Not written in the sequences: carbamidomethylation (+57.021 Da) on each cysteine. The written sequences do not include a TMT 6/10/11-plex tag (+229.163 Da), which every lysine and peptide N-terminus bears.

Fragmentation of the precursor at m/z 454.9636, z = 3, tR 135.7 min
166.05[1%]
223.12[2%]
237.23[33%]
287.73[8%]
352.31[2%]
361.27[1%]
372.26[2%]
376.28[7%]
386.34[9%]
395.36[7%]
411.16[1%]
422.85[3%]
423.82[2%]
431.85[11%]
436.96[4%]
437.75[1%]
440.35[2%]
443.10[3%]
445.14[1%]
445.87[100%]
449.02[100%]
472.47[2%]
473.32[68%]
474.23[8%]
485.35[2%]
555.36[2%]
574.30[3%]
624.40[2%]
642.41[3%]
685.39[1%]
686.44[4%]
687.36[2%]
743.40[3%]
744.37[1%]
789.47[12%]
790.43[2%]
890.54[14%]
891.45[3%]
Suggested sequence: IIVSFTPK
Match confidence: near certain, 99%
Calculated mass: 1361.8688 Da
Backbone bonds with an ion: 5 of 7
Organism: Homo sapiens
Neutral mass: 1361.869 Da
Assignments:
237.23 → y2^2
287.73 → y3^2
352.31 → y4-H2O^2
376.28 → y1
386.34 → b5-H2O^2
395.36 → b5^2
436.96 → b6-H2O^2
445.87 → b6^2
449.02 → parent-H2O^3
473.32 → y2
474.23 → y2 13C
555.36 → b3
574.30 → y3
642.41 → b4
789.47 → b5
890.54 → b6
891.45 → b6 13C

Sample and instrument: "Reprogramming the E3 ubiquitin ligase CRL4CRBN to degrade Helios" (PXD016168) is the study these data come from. The sample was sourced from Homo sapiens. Sample conditions: run type: fraction series; strain: Jurkat; material: cells; health: T-cell acute lymphoblastic leukemia cell line; time: 4 hours; tmt channels: vehicle (DMSO) x3, ALV1 1 µM, ALV2 1 µM; fraction: 6. Cleaved with trypsin. Acquisition details: instrument Orbitrap Fusion Lumos, fragmentation CID. Low-resolution MS/MS; allow 0.5 m/z on fragment masses.